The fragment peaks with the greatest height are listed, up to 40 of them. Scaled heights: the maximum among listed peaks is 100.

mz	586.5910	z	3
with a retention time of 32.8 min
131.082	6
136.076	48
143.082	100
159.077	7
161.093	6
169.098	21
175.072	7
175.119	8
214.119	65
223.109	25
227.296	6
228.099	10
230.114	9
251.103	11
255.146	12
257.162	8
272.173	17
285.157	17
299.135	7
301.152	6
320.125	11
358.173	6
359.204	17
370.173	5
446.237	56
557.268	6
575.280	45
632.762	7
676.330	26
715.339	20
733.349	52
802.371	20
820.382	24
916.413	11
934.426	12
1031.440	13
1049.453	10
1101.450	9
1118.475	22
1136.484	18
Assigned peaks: 175.119: y1 | 272.173: y2 | 359.204: y3 | 446.237: y4 | 575.280: y5 | 676.330: y6 | 733.349: y7 | 820.382: y8 | 934.426: y9 | 1049.453: y10 | 1136.484: y11 | 143.082: b2 | 214.119: b3 | 285.157: b4 | 255.146: y2-NH3 | 557.268: y5-H2O | 715.339: y7-H2O | 358.173: y7-H2O²⁺ | 802.371: y8-H2O | 916.413: y9-H2O | 1031.440: y10-H2O | 1118.475: y11-H2O | 257.162: a4 | 131.082: AS-CO internal | 159.077: AS internal | 175.072: SS internal | 223.109: SY-CO internal | 230.114: AAS internal | 251.103: SY internal | 301.152: AAAS internal | 136.076: imm Y
First choice: AAAASSYSDNSGTESSPR
Conf.: 0.99
Formula: C69H108N22O32; Theoretical neutral mass: 1756.7500 Da; Share of listed intensity explained: 90%; Cleavages seen: 14 of 17; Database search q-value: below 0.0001

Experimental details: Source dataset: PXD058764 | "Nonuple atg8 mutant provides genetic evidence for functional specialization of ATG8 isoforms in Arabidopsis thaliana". The sample was taken from Arabidopsis thaliana. Sample details: strain: Col-0; material: seedlings, 7-day-old; extract: streptavidin pull-down of biotinylated proteins, on-bead trypsin digest. The protease used was trypsin. How were the spectra acquired? On Orbitrap Exploris 480, using HCD.